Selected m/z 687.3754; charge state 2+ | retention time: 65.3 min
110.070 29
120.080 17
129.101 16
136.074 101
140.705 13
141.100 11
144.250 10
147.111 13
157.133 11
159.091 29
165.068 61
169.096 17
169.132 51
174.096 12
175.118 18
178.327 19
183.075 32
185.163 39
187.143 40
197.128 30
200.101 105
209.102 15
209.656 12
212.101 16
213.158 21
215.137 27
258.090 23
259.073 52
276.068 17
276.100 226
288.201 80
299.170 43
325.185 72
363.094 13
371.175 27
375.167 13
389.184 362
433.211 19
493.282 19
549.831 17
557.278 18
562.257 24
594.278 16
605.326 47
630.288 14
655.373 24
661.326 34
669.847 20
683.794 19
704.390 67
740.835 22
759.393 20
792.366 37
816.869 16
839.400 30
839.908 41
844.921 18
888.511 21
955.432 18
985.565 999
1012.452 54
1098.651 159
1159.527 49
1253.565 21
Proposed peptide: M[Oxidation]QLPAIVTTDLR
Match probability: 0.99
Modifications: oxidation on M1
Elemental formula: C59H104N16O19S
Precursor mass error: -1.6 ppm
Share of listed intensity explained: 66%
Bond coverage: 8 of 11
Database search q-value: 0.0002
Order not fixed by the main ion series: M1-Q2, T8-D10
Peak assignments: 175.118 = y(1); 288.201 = y(2); 605.326 = y(5); 704.390 = y(6); 888.511 = y(8); 985.565 = y(9); 493.282 = y(9)++; 1098.651 = y(10); 549.831 = y(10)++; 276.100 = b(2); 389.184 = b(3); 557.278 = b(5); 212.101 = b(2)-CH4SO; 258.090 = b(2)-H2O; 259.073 = b(2)-NH3; 325.185 = b(3)-CH4SO; 371.175 = b(3)-H2O; 655.373 = precursor-CH4SO++; 141.100 = internal PA-CO; 169.096 = internal PA; 185.163 = internal IV-CO; 213.158 = internal IV

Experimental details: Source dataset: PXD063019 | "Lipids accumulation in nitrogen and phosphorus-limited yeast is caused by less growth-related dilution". The study covers Yarrowia lipolytica and Rhodotorula toruloides. Conditions of this sample: strain: IFO0880; material: cells; method: label-free data-dependent acquisition, Orbitrap Fusion Lumos. The digest was prepared with trypsin. The spectra were recorded with HCD fragmentation.